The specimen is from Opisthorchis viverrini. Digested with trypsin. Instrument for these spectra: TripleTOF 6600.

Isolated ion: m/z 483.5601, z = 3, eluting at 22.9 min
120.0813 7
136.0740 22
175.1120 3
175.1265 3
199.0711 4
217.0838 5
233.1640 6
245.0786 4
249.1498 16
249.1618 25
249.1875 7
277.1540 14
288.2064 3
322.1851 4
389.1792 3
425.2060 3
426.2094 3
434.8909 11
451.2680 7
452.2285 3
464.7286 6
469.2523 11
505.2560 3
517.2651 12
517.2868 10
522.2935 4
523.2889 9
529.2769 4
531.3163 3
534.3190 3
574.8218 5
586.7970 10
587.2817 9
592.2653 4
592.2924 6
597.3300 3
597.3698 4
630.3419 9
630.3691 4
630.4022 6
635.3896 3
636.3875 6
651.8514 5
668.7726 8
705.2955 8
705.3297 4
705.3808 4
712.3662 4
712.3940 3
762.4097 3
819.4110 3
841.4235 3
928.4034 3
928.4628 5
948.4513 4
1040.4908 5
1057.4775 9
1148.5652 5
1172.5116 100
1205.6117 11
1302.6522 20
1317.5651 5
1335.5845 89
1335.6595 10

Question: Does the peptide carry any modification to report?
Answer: No, nothing to report.

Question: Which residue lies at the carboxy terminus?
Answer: R, arginine.

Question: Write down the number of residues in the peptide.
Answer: 11 residues.

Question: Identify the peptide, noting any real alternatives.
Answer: LYDESEDKFFR (99%)

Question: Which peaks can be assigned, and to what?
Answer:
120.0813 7 Imm-F
136.0740 22 Imm-Y
175.1120 3 none
175.1265 3 none
199.0711 4 none
217.0838 5 none
233.1640 6 none
245.0786 4 none
249.1498 16 none
249.1618 25 a2
249.1875 7 none
277.1540 14 b2
288.2064 3 none
322.1851 4 y2
389.1792 3 none
425.2060 3 none
426.2094 3 none
434.8909 11 none
451.2680 7 none
452.2285 3 y3-NH3
464.7286 6 y7 2+
469.2523 11 y3
505.2560 3 none
517.2651 12 none
517.2868 10 none
522.2935 4 none
523.2889 9 none
529.2769 4 none
531.3163 3 none
534.3190 3 none
574.8218 5 none
586.7970 10 none
587.2817 9 none
592.2653 4 none
592.2924 6 none
597.3300 3 none
597.3698 4 none
630.3419 9 none
630.3691 4 none
630.4022 6 none
635.3896 3 none
636.3875 6 none
651.8514 5 none
668.7726 8 none
705.2955 8 none
705.3297 4 none
705.3808 4 none
712.3662 4 y5
712.3940 3 none
762.4097 3 none
819.4110 3 none
841.4235 3 y6
928.4034 3 none
928.4628 5 y7
948.4513 4 none
1040.4908 5 none
1057.4775 9 y8
1148.5652 5 none
1172.5116 100 y9
1205.6117 11 none
1302.6522 20 none
1317.5651 5 y10-H2O
1335.5845 89 y10
1335.6595 10 none